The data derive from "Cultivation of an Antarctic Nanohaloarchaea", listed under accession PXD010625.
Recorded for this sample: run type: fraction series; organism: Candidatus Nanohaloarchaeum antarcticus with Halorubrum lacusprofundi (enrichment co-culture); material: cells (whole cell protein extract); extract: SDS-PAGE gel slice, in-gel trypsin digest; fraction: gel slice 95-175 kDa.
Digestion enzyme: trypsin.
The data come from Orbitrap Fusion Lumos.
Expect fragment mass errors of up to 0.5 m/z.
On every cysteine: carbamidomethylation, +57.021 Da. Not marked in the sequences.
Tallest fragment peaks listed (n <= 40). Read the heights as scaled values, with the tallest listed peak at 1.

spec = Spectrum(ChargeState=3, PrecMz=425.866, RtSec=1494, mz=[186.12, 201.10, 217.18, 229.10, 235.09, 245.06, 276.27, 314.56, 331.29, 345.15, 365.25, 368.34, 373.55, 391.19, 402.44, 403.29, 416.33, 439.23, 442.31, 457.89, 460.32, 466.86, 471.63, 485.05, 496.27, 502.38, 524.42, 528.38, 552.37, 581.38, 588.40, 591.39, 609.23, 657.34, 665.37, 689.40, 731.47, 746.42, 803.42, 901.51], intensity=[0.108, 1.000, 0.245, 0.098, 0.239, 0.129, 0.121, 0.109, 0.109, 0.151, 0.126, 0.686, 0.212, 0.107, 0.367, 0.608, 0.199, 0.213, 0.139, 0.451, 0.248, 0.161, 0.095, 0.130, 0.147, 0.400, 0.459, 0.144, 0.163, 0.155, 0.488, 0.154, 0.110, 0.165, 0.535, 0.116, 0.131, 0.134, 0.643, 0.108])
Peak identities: 276.27 y2 +EK, 439.23 y3 +Y, 552.37 y4 +L, 689.40 y5 +H, 345.15 y5²⁺, 746.42 y6 +G, 803.42 y7 +G, 402.44 y7²⁺, 466.86 y8²⁺ +E, 524.42 y9²⁺ +D, 229.10 b2 +DL, 201.10 a2
Proposed peptide: DLDEGGHLYEK
Probability: 0.99
Chemical formula: C55H82N14O21 | Calculated mass: 1274.5779 Da | Bond coverage: 8 of 10 | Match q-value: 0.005 | Precursor neutral mass: 1274.576 Da | Order not shown by the fragments: D1-L2, E10-K11